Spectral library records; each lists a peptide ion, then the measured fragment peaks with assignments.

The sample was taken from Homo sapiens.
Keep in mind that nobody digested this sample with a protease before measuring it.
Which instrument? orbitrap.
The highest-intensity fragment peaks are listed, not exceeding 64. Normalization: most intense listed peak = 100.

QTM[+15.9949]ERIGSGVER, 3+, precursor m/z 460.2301
101.070 (4) = a1
110.072 (3)
112.088 (2) = R-NH3 immonium
116.071 (2)
129.103 (8)
131.082 (2)
140.071 (6)
143.118 (4)
145.061 (1)
159.076 (3)
167.081 (2)
175.120 (15) = y1
184.108 (2)
185.092 (7)
204.049 (12)
212.103 (2) = b2-H2O
213.087 (2) = b2-NH3
216.889 (2)
237.123 (3)
257.113 (3)
265.118 (2)
269.124 (2)
285.838 (2)
304.161 (4) = y2
314.132 (2)
333.682 (3)
342.112 (5)
342.546 (2)
389.209 (1)
397.207 (3)
403.227 (5) = y3
428.254 (2)
439.562 (3)
448.553 (2)
506.764 (1)
529.773 (2)
530.277 (5)
534.287 (1)
547.283 (12) = y5
554.301 (2)
574.328 (2)
576.303 (2)
581.272 (9)
584.803 (2)
586.299 (1) = y6-H2O
604.302 (20) = y6
627.252 (2)
645.256 (9) = b5-NH3
649.332 (3)
717.390 (7) = y7
873.495 (15) = y8
919.501 (86)
984.522 (16) = y9-H2O
1002.532 (26) = y9
1085.569 (39) = y10-CH4SO
1149.567 (23) = y10
1186.618 (15) = y11-CH4SO
1250.619 (12) = y11
1261.623 (10)
1278.650 (16)
1296.665 (100)
1324.658 (4)
1342.641 (11)
1360.662 (74)
Chance of being right: 99%

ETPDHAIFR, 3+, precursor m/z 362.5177
84.044 (4) = E-H2O immonium
86.097 (7) = L/I immonium
102.056 (2) = a1
110.072 (10) = H immonium
120.081 (2) = F immonium
140.071 (21)
143.118 (1)
158.081 (3)
167.082 (3)
168.066 (2)
168.103 (2)
170.118 (1)
175.120 (6) = y1
184.134 (5)
185.092 (16)
186.113 (13)
195.077 (2)
203.103 (3) = a2
209.104 (2) = internal HA
212.128 (17)
213.087 (6) = b2-H2O
215.176 (1)
227.176 (9)
253.095 (3) = internal DH
253.639 (3)
255.171 (18)
273.182 (2)
283.166 (100)
301.120 (1)
301.176 (3)
305.162 (2) = y2-NH3
314.201 (3)
317.146 (5)
327.179 (2)
328.177 (1)
344.219 (22)
350.148 (4) = internal PDH
352.126 (2)
388.212 (3)
421.185 (3) = internal PDHA
435.270 (8) = y3
506.309 (19) = y4
627.395 (3)
643.368 (49) = y5
740.384 (4) = y6-H2O
758.391 (22) = y6
837.440 (12) = y7-H2O
855.448 (38) = y7
Chance of being right: 99%